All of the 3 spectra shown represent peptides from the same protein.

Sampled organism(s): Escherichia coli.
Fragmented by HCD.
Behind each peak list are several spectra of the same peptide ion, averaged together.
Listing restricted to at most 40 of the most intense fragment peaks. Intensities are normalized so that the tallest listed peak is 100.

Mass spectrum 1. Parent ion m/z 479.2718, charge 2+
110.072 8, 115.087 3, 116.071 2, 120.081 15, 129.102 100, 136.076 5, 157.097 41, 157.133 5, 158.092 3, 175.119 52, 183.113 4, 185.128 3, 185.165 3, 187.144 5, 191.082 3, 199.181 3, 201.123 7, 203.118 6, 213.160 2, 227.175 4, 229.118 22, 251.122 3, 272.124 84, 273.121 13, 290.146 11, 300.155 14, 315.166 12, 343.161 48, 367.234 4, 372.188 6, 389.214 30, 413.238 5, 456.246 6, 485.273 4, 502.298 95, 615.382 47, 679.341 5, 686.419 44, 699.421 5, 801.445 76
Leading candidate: (+43.01)-IDAILVDR 99%
Peak identities: 175.119 y1, 290.146 y2, 389.214 y3, 502.298 y4, 615.382 y5, 686.419 y6, 801.445 y7, 157.097 b1, 272.124 b2, 343.161 b3, 456.246 b4, 158.092 y1-17, 273.121 y2-17, 372.188 y3-17, 485.273 y4-17, 129.102 a1, 315.166 a3, 157.133 internal-AI-28, 185.128 internal-AI, 185.165 internal-LV-28, 199.181 internal-IL-28, 213.160 internal-LV, 227.175 internal-IL, 300.155 internal-DAI, 413.238 internal-DAIL

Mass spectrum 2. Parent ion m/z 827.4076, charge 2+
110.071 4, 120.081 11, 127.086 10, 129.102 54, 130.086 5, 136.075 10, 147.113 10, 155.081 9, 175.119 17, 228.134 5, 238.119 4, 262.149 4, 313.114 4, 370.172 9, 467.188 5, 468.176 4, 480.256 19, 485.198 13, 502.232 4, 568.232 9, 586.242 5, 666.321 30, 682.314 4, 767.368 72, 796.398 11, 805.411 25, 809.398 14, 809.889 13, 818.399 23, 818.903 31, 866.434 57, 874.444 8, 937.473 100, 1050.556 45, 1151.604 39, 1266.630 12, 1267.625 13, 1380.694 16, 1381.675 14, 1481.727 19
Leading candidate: K(+43.99)TNDTLAVTGEAFSR 99%
Peak identities: 175.119 y1, 262.149 y2, 480.256 y4, 666.321 y6, 767.368 y7, 866.434 y8, 937.473 y9, 1050.556 y10, 1151.604 y11, 1266.630 y12, 1481.727 y14, 370.172 b3-18, 485.198 b4-18, 586.242 b5-18, 818.399 prec-18^2+, 120.081 imm F, 818.903 prec-18^2+ 13C, 1267.625 y12 13C

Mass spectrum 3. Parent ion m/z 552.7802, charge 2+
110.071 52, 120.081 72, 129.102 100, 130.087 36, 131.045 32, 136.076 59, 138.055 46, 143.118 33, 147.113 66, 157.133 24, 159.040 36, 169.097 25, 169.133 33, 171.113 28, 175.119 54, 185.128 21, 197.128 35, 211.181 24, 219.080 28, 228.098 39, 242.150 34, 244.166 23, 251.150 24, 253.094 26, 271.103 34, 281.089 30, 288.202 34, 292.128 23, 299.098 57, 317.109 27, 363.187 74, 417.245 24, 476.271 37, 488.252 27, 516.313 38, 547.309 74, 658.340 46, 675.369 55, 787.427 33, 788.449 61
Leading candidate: (+43.01)-DGTLQALSEK 99%
Peak identities: 147.113 y1, 363.187 y3, 476.271 y4, 547.309 y5, 675.369 y6, 788.449 y7, 159.040 b1, 317.109 b3, 129.102 y1-18, 130.087 y1-17, 658.340 y6-17, 299.098 b3-18, 131.045 a1

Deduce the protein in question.
L-cystine-binding protein TcyJ (tcyJ, P0AEM9).

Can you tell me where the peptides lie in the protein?
IDAILVDR (191-198), KTNDTLAVTGEAFSR (207-221), DGTLQALSEK (249-258).

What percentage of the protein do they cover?
Coverage: 33 of 266 residues, 12%.